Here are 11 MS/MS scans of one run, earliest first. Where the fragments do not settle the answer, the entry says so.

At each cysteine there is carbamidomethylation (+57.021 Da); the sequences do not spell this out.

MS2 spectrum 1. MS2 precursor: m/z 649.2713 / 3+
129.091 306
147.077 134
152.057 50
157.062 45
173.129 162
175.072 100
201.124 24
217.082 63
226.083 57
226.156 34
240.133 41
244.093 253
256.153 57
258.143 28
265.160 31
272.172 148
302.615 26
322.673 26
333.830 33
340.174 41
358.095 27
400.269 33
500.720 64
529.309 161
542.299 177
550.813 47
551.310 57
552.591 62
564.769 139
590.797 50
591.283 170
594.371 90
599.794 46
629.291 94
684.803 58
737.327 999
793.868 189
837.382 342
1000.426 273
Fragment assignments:
  272.172 y2+
  400.269 y3+
  529.309 y4+
  265.160 y4++
  322.673 y5++
  175.072 b2+
  256.153 y4-H2O++
  1000.426 y9-H3PO4+
  500.720 y9-H3PO4++
  564.769 y10-H3PO4++
  629.291 y11-H3PO4++
  737.327 y13-H3PO4++
  793.868 y14-H3PO4++
  837.382 y15-H3PO4++
  157.062 b2-H2O+
  244.093 b3-H2O+
  147.077 a2+
  173.129 internal SI-CO
  201.124 internal SI
  217.082 internal SE
  226.156 internal KP
Proposed peptides:
1. SSSISEEKGDS(+79.97)DDEKPR (very high)

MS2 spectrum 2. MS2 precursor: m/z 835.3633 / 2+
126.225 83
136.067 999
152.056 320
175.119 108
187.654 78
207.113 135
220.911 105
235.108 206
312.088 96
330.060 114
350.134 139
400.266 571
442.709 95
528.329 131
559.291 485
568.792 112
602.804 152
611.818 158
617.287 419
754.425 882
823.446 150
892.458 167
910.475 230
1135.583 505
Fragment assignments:
  175.119 y1+
  400.266 y3+
  528.329 y4+
  754.425 y6+
  617.287 y11++
  235.108 b2+
  350.134 b3+
  823.446 y7-H3PO4+
  910.475 y8-H3PO4+
  1135.583 y11-H3PO4+
  611.818 y12-H3PO4++
  207.113 a2+
Proposed peptides:
1. YADSPGASS(+79.97)PEQPKR (very high)

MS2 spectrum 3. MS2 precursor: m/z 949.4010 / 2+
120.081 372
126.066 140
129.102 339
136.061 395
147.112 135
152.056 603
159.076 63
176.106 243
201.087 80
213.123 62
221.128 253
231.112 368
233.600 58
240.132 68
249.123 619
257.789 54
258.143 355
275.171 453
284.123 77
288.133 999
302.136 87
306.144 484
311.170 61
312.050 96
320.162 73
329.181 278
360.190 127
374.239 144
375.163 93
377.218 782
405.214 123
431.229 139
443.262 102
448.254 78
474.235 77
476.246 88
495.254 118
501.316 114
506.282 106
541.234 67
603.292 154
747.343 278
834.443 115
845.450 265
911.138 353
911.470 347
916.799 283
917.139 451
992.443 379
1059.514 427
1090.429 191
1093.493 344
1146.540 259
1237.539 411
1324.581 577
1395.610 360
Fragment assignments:
  147.112 y1+
  275.171 y3+
  374.239 y4+
  541.234 y5+
  1090.429 y11+
  249.123 b2+
  306.144 b3+
  405.214 b4+
  476.246 b5+
  129.102 y1-H2O+
  258.143 y3-NH3+
  443.262 y5-H3PO4+
  603.292 y6-H3PO4+
  747.343 y8-H3PO4+
  992.443 y11-H3PO4+
  1093.493 y12-H3PO4+
  1237.539 y14-H3PO4+
  1324.581 y15-H3PO4+
  1395.610 y16-H3PO4+
  231.112 b2-H2O+
  288.133 b3-H2O+
  221.128 a2+
  377.218 a4+
  448.254 a5+
  159.076 internal TG
  329.181 internal TGVA
  120.081 immonium F
Proposed peptides:
1. FTGVASGSTGSTGSCS(+79.97)VGAK (moderate)
2. FTGVASGSTGSTGS(+79.97)CSVGAK (very low)

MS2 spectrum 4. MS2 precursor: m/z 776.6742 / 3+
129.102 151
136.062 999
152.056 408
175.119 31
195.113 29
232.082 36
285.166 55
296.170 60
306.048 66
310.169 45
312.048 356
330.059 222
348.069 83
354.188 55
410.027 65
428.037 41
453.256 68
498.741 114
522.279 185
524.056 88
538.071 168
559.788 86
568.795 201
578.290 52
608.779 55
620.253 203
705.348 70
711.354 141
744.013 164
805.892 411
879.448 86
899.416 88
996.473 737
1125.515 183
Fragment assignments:
  175.119 y1+
  578.290 y5+
  899.416 y8+
  996.473 y9+
  498.741 y9++
  1125.515 y10+
  805.892 y14++
  285.166 b2+
  354.188 b3-H3PO4+
  453.256 b4-H3PO4+
  620.253 b5-H3PO4+
  744.013 prec-H3PO4+++
Proposed peptides:
1. RQS(+79.97)VS(+79.97)PPYKEPSAYQSSTR (very high)

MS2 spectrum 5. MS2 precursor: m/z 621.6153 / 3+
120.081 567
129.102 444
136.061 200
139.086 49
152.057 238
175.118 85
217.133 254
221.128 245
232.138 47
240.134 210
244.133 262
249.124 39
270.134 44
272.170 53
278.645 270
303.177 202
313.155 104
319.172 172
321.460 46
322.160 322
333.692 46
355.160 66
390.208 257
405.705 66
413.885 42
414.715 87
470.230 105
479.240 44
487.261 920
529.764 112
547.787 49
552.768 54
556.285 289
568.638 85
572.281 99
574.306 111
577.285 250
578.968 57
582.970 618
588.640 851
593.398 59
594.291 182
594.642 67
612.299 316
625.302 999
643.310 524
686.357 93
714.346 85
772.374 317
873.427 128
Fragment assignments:
  175.118 y1+
  232.138 y2+
  319.172 y3+
  390.208 y4+
  487.261 y5+
  244.133 y5++
  470.230 y5-NH3+
  556.285 y6-H3PO4+
  278.645 y6-H3PO4++
  643.310 y7-H3PO4+
  322.160 y7-H3PO4++
  240.134 b2-H2O+
  355.160 b3-H2O+
  612.299 b5-H2O+
  479.240 b8-H2O++
  552.768 b9-H2O++
  221.128 internal FT-CO
  249.124 internal FT
  120.081 immonium F
Proposed peptides:
1. EKDKEPFTFSS(+79.97)PASGR (high)

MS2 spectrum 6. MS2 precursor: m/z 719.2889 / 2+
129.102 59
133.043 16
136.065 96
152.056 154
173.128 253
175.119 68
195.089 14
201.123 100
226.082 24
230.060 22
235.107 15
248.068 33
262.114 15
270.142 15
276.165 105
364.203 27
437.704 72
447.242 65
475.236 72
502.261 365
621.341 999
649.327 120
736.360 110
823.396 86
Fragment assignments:
  175.119 y1+
  276.165 y2+
  502.261 y4+
  649.327 y5+
  736.360 y6+
  823.396 y7+
  201.123 b2+
  270.142 b3-H3PO4+
  173.128 a2+
  230.060 internal CS-H2O
  235.107 internal SF
  248.068 internal CS
  133.043 immonium C(cam)
Proposed peptides:
1. SLS(+79.97)CSSSFPETR (low)
2. SLSCS(+79.97)SSFPETR (very low)

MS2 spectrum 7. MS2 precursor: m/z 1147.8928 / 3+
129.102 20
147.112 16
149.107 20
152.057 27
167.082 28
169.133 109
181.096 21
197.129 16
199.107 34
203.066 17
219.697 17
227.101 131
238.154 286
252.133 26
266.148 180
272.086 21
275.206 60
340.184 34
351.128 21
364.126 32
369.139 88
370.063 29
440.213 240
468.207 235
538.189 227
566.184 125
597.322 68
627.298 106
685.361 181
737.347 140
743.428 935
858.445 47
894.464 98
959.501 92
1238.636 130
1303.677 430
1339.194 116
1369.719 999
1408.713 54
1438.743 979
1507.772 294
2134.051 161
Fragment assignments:
  147.112 y1+
  275.206 y2+
  743.428 y6+
  858.445 y7+
  959.501 y8+
  1369.719 y12+
  685.361 y12++
  1438.743 y29++
  203.066 b2+
  370.063 b3+
  566.184 b5+
  129.102 y1-H2O+
  272.086 b3-H3PO4+
  369.139 b4-H3PO4+
  468.207 b5-H3PO4+
  737.347 b8-H3PO4+
  538.189 a5+
  169.133 internal PV-CO
  181.096 internal PT-H2O
  197.129 internal PV
  199.107 internal PT
  227.101 internal PE
  340.184 internal PEL
  364.126 internal S(+79.97)PV
  597.322 internal PELEK
  627.298 internal PELATD
Proposed peptides:
1. SDS(+79.97)PVPTAPTSGGPKPSTASAVPELATDPELEKK (high)

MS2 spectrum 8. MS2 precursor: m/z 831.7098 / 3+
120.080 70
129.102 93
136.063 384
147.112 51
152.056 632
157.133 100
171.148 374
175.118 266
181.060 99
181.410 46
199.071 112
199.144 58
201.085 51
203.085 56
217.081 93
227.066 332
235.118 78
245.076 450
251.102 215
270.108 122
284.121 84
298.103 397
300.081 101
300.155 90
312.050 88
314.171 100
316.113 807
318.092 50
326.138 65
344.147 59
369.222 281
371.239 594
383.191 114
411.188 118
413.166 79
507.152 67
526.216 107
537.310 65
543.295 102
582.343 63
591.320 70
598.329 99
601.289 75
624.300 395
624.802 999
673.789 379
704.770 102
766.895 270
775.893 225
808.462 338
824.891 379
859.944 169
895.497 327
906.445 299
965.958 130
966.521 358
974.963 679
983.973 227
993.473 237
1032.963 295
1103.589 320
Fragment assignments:
  175.118 y1+
  371.239 y3+
  906.445 y8+
  993.473 y9+
  601.289 y11++
  824.891 y16++
  1032.963 y20++
  245.076 b2+
  316.113 b3+
  598.329 y6-H3PO4+
  808.462 y8-H3PO4+
  895.497 y9-H3PO4+
  1103.589 y11-H3PO4+
  775.893 y16-H3PO4++
  983.973 y20-H3PO4++
  227.066 b2-H2O+
  298.103 b3-H2O+
  411.188 b4-H2O+
  526.216 b5-H2O+
  217.081 a2+
  300.081 internal DDS-H2O
  300.155 internal DAL
  318.092 internal DDS
  344.147 internal LDD
Proposed peptides:
1. EDALDDSVSSSSVHASPLASS(+79.97)PVR (moderate)
2. EDALDDSVSSSSVHASPLAS(+79.97)SPVR (very low)

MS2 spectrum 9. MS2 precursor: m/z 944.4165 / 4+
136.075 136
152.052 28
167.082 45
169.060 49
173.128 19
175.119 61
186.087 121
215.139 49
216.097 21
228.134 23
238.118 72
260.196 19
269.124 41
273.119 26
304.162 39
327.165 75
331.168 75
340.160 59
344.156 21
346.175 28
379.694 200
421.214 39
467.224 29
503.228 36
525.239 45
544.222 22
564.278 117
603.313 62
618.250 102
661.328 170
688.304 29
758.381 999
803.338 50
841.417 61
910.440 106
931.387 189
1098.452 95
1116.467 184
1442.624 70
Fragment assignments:
  175.119 y1+
  304.162 y2+
  467.224 y3+
  564.278 y4+
  661.328 y5+
  331.168 y5++
  758.381 y6+
  379.694 y6++
  186.087 b2+
  340.160 b4+
  525.239 b6+
  688.304 b7+
  931.387 b10+
  1116.467 b12+
  1442.624 b16+
  841.417 y7-H3PO4+
  421.214 y7-H3PO4++
  169.060 b2-NH3+
  1098.452 b12-H2O+
  216.097 internal SQ
  228.134 internal GAV
  269.124 internal PGN
  273.119 internal SQG
  327.165 internal PSAA
  344.156 internal SQGA
  603.313 internal PSAAYL
  618.250 internal PGNAYD
  136.075 immonium Y
Proposed peptides:
1. GQPGNAYDGAGQPSAAYLSMSQGAVANANST(+79.97)PPPYER (high)

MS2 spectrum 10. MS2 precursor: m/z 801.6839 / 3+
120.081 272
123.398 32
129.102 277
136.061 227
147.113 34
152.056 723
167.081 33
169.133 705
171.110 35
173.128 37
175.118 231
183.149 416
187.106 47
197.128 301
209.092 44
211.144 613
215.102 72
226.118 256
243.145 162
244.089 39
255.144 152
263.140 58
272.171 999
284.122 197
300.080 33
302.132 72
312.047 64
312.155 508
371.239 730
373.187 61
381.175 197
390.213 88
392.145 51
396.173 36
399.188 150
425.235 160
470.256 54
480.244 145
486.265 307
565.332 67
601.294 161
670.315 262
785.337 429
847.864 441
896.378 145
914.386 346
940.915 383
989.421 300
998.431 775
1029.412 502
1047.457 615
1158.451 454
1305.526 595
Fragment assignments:
  175.118 y1+
  272.171 y2+
  371.239 y3+
  486.265 y4+
  601.294 y5+
  211.144 b2+
  425.235 b4+
  255.144 y2-NH3+
  670.315 y6-H3PO4+
  785.337 y7-H3PO4+
  914.386 y8-H3PO4+
  1029.412 y9-H3PO4+
  1158.451 y10-H3PO4+
  1305.526 y11-H3PO4+
  847.864 y14-H3PO4++
  940.915 y16-H3PO4++
  998.431 y17-H3PO4++
  183.149 a2+
  169.133 internal PV-CO
  187.106 internal SV
  197.128 internal PV
  215.102 internal VD
  243.145 internal NK
  284.122 internal VDS-H2O
  302.132 internal VDS
  312.155 internal PVD
  390.213 internal FNK
  392.145 internal FED
  399.188 internal PVDS
  120.081 immonium F
Proposed peptides:
1. LPVDSVFNKFEDEDS(+79.97)DDVPR (very high)

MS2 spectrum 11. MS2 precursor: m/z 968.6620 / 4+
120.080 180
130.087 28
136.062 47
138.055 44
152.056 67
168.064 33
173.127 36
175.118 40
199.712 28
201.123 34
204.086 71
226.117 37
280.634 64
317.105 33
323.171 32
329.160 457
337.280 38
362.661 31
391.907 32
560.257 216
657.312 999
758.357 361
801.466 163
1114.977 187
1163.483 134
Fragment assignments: none
Proposed peptides: no confident match

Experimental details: In terms of species, the sample is from Homo sapiens. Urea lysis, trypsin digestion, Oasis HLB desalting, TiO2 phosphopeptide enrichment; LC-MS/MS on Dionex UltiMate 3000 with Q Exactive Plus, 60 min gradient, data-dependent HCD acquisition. Sample conditions: material: cancer cell line. Peptides were produced with trypsin as the protease. Note that the instrument was Q Exactive Plus.